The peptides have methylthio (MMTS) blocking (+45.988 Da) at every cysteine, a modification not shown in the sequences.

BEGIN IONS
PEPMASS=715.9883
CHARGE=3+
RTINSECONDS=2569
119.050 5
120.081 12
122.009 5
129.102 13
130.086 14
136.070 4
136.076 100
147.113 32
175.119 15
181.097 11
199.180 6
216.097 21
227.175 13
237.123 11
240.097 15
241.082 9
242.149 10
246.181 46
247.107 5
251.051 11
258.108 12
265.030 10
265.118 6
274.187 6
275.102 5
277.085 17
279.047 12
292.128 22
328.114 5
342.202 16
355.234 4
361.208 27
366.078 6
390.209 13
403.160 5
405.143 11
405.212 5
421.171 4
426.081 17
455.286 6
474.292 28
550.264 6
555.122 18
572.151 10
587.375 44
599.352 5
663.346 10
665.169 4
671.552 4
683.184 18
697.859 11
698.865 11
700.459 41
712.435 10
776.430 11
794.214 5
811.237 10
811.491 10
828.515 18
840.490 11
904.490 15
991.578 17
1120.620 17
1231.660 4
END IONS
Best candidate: CEM[+15.9949]EQQSQEYQILLDVK - 99%
PTMs: oxidation on M3; Precursor mass error: +0.1 ppm; Matched intensity: 75%; Bonds covered: 14 of 16; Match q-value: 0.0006; From protein: Keratin, type I cytoskeletal 16 (KRT16, P08779); Location: 391-407; Organism: Homo sapiens; Neutral mass: 2144.943 Da; Residues whose order the peaks leave open: C1-E2, S7-Q8
Peak annotations:
a1: 122.009
y1-18: 129.102
y1-17: 130.086
Imm-Y: 136.076
y1: 147.113
internal IL-28: 199.180
internal QS: 216.097
internal IL: 227.175
internal EQ-18: 240.097
internal QI: 242.149
y2: 246.181
a2: 251.051
internal EQ: 258.108
internal EM[+15.9949]: 277.085
b2: 279.047
internal YQ: 292.128
internal LLD: 342.202
internal QIL: 355.234
y3: 361.208
internal QEY-18: 403.160
internal M[+15.9949]EQ: 405.143
internal YQI: 405.212
internal QEY: 421.171
b3: 426.081
internal ILLD: 455.286
y4: 474.292
b4: 555.122
y5: 587.375
b5-18: 665.169
b5: 683.184
y6: 700.459
b6-17: 794.214
b6: 811.237
y7-17: 811.491
y7: 828.515
y8: 991.578
y9: 1120.620
y10-17: 1231.660

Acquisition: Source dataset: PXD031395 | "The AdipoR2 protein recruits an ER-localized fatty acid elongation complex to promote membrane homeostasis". Species in the dataset: Caenorhabditis elegans and Homo sapiens. Anti-HA co-immunoprecipitation proteomics to find interaction partners of the membrane fluidity regulators AdipoR2 (HA-tagged, stably expressed in HEK293 cells, with or without palmitic acid) and its C. elegans homolog PAQR-2 (endogenously HA-tagged). Tagged samples were compared with untagged controls in two independent rounds per organism. Sample conditions: strain: HEK293; material: cells; genotype: HA::AdipoR2 stable expression; extract: anti-HA immunoprecipitate; method: Q Exactive HF, HCD. The digestion used trypsin. The data were collected using HCD fragmentation.